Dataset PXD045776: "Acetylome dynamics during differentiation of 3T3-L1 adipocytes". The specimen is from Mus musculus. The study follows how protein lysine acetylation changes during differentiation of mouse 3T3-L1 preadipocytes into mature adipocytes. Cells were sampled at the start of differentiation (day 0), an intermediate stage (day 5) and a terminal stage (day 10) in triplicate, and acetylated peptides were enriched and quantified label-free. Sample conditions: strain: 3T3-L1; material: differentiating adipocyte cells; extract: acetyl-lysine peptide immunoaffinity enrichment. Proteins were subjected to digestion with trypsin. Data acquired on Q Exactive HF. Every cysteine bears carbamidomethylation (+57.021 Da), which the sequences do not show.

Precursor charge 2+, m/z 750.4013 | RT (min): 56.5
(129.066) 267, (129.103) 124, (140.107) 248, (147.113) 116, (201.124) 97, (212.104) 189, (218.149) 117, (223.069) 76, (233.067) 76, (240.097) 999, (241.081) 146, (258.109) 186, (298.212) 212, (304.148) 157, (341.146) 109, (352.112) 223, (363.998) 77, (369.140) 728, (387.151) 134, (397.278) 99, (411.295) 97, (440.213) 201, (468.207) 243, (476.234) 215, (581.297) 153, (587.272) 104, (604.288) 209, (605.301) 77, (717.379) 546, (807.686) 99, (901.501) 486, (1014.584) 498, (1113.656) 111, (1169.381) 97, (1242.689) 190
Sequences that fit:
* EQEVLK(prop)LQEEAK (0.90)
PTMs: propionylation on K6
Elemental formula: C65H110N16O24
Theoretical neutral mass: 1498.7879 Da
Precursor mass error: +0.1 ppm
Bond coverage: 8 of 11
Protein: Small ribosomal subunit protein mS26 (Mrps26, Q80ZS3)
Measured neutral mass: 1498.788 Da
Stretches of unproven order: E1-Q2, L7-Q8
Peaks accounted for:
y_1-H2O	129.10
y_1	147.11
y_2-NH3	201.12
y_2	218.15
b_2-H2O	240.10
b_2-NH3	241.08
b_2	258.11
internal LK(prop)	298.21
b_3-H2O	369.14
b_3	387.15
internal LK(prop)L	411.30
b_4-H2O	468.21
y_4	476.23
b_5-H2O	581.30
y_5-NH3	587.27
y_6	717.38
y_7	901.50
y_8	1014.58
y_9	1113.66
y_10	1242.69